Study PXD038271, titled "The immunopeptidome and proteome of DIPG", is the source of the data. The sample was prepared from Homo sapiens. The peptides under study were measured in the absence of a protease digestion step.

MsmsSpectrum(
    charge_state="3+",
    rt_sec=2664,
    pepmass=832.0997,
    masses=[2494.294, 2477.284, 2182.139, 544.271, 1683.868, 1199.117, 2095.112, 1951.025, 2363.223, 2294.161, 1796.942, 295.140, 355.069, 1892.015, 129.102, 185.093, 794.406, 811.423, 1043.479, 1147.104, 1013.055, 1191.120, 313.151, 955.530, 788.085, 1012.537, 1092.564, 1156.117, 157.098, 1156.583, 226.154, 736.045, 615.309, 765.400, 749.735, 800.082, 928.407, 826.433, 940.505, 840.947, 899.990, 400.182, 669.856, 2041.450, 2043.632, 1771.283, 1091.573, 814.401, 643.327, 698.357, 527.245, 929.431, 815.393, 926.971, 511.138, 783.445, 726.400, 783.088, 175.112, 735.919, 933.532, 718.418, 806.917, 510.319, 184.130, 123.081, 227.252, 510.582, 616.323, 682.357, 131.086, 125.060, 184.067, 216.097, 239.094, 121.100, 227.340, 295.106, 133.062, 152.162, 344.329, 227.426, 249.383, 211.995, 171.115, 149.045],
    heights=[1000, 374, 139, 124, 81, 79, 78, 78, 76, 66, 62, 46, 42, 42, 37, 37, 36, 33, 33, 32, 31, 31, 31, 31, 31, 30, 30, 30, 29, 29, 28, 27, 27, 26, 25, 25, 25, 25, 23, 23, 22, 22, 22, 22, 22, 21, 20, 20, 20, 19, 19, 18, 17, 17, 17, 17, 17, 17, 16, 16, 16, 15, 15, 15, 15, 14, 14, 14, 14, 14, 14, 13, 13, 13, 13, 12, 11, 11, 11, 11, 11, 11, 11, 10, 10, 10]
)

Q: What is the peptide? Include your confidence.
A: PSQSANLLAEAKKLNDAQAPKADN (99%)

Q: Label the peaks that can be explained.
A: 133.06 = y1; 544.27 = y5; 615.31 = y6; 814.40 = y8; 929.43 = y9; 1043.48 = y10; 806.92 = y15++; 1683.87 = y16; 1796.94 = y17; 955.53 = y18++; 1012.54 = y19++; 2095.11 = y20; 2182.14 = y21; 1091.57 = y21++; 1199.12 = y23++; 185.09 = b2; 313.15 = b3; 400.18 = b4; 698.36 = b7; 811.42 = b8; 783.45 = b15++; 840.95 = b16++; 940.51 = b18++; 1951.03 = b19; 527.25 = y5-NH3; 1892.02 = y18-H2O; 1147.10 = y22-NH3++; 295.14 = b3-H2O; 794.41 = b8-NH3; 157.10 = a2; 826.43 = p-NH3+++; 2494.29 = p

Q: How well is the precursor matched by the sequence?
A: The expected m/z is 832.1014, making the error -2.0 ppm.